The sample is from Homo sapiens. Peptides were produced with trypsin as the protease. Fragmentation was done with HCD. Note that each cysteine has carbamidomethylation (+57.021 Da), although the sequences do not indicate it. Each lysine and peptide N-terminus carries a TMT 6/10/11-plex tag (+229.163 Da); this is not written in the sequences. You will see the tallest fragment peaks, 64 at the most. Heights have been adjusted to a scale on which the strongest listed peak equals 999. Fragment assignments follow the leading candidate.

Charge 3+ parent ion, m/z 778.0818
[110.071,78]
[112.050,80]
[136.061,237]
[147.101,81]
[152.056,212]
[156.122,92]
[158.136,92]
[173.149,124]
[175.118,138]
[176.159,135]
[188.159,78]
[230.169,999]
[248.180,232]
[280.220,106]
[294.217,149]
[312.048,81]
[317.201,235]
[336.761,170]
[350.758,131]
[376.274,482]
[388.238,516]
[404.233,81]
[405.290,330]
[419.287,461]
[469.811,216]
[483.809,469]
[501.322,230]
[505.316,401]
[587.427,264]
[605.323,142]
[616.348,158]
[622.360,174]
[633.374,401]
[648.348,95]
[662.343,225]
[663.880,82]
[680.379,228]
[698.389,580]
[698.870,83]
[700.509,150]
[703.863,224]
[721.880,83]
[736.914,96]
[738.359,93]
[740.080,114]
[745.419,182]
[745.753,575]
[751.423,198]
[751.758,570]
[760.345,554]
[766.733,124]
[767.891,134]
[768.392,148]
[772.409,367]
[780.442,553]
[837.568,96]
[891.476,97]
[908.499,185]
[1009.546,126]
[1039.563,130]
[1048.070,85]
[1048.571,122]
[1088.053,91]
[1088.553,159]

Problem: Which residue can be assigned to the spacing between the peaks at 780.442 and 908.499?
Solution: Subtraction gives 128.057, which matches the residue mass of glutamine (Q) (128.059).

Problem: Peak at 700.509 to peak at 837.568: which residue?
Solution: The step is 137.059; histidine (H) has residue mass 137.059 and matches it.

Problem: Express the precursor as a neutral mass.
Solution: It comes to 2331.224 Da, via (m/z − 1.00728) × 3.

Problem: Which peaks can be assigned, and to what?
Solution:
  376.27 y1
  505.32 y2
  633.37 y3
  780.44 y4
  908.50 y5
  1009.55 y6
  587.43 b1
  294.22 b1++
  700.51 b2
  350.76 b2++
  837.57 b3
  419.29 b3++
  483.81 b4++
  605.32 b5++
  662.34 b6++
  616.35 y3-NH3
  891.48 y5-NH3
  703.86 b7-H2O++
  767.89 b8-H2O++
  745.42 precursor-H3PO4+++
  772.41 precursor-NH3+++
  110.07 immonium H
  230.17 whole tag
  768.39 b8-H2O++ 13C

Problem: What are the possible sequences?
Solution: KLHEY(+79.97)NTQFQEK [99%]

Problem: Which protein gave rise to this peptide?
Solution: Phosphatidylinositol 3-kinase regulatory subunit alpha (PIK3R1, P27986), residues 448 to 459.

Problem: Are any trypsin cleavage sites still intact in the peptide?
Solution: 1, after K1.

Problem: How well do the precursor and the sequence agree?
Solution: Taking 778.0817 as the calculated m/z, the error equals +0.1 ppm.